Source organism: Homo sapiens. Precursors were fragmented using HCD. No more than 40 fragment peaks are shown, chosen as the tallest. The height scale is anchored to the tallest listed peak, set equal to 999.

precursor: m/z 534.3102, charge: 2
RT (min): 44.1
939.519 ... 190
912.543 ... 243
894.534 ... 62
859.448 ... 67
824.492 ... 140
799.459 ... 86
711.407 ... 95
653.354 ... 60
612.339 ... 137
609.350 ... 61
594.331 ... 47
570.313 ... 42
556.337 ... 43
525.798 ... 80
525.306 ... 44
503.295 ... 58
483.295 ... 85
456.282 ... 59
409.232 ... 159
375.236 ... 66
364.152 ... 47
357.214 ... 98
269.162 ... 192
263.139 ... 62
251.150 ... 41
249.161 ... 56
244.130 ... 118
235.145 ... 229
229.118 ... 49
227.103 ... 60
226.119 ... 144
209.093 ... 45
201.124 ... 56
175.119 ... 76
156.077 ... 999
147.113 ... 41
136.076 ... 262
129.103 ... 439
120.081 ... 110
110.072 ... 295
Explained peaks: 156.08 [y1], 269.16 [y2], 483.30 [y4], 612.34 [y5], 711.41 [y6], 824.49 [y7], 939.52 [y8], 244.13 [b2], 357.21 [b3], 456.28 [b4], 799.46 [b7], 912.54 [b8], 251.15 [y2-H2O], 594.33 [y5-H2O], 226.12 [b2-H2O], 227.10 [b2-NH3], 894.53 [b8-H2O], 525.31 [prec-H2O²⁺], 525.80 [prec-NH3²⁺], 201.12 [internal DL-CO], 229.12 [internal DL], 110.07 [Imm-H]
Sequence: KDLVETLLH [0.99]
Modified residues: none; Formula: C48H82N12O15; Calculated mass: 1066.6023 Da; Error: +3.4 ppm; From protein: DNA-dependent metalloprotease SPRTN (SPRTN, Q9H040); Residues: 103-111; Taxon: Homo sapiens; Residues whose order the peaks leave open: T6-L7